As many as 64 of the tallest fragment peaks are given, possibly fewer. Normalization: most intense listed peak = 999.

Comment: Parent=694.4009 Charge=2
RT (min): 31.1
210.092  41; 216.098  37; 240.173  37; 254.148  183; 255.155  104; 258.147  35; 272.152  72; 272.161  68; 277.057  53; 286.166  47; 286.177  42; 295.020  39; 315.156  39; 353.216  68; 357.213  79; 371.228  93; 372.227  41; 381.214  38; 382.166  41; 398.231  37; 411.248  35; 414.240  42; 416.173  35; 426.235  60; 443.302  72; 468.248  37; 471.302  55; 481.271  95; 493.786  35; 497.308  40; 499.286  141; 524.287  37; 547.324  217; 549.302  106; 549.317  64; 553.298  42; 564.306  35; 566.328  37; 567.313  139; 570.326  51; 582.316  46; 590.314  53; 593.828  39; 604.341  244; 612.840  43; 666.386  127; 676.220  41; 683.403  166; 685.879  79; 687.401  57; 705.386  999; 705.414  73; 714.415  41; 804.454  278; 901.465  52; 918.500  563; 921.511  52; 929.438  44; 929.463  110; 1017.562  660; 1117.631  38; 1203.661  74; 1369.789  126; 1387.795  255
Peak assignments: 547.324 = y5, 604.341 = y6 +G, 705.386 = y7 +T, 804.454 = y8 +V, 918.500 = y9 +N, 1017.562 = y10 +V, 1203.661 = y12 +SV, 272.161 = b3 +IAS, 371.228 = b4 +V, 683.403 = b7 +VNV, 901.465 = y9-NH3, 593.828 = y12-NH3++, 254.148 = b3-H2O, 353.216 = b4-H2O, 566.328 = b6-H2O, 567.313 = b6-NH3, 666.386 = b7-NH3, 685.879 = precursor-NH3++, 286.177 = int. SVV, 357.213 = int. ASVV
Best match: IASVVNVTGSTIAR 0.99
Modifications: none | Formula: C59H106N18O20 | Theoretical neutral mass: 1386.7831 Da | Intensity explained: 62% | Bonds covered: 8 of 13 | Species: Brucella abortus | Neutral mass: 1386.787 Da | Residues whose order the peaks leave open: I1-A2, S10-R14

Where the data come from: The sample was prepared from Brucella abortus. Cells lysed with DDM buffer and sonicated; avidin blocking; MpcA-StrepTag affinity purification on MagStrep XT beads; FASP tryptic digestion; LC-MS/MS on a timsTOF Pro. Sample details: material: cell lysate; extract: Strep-tag affinity pull-down of MpcA (MagStrep XT beads). The protein sample was treated with trypsin for digestion. What were the spectra measured on? timsTOF Pro.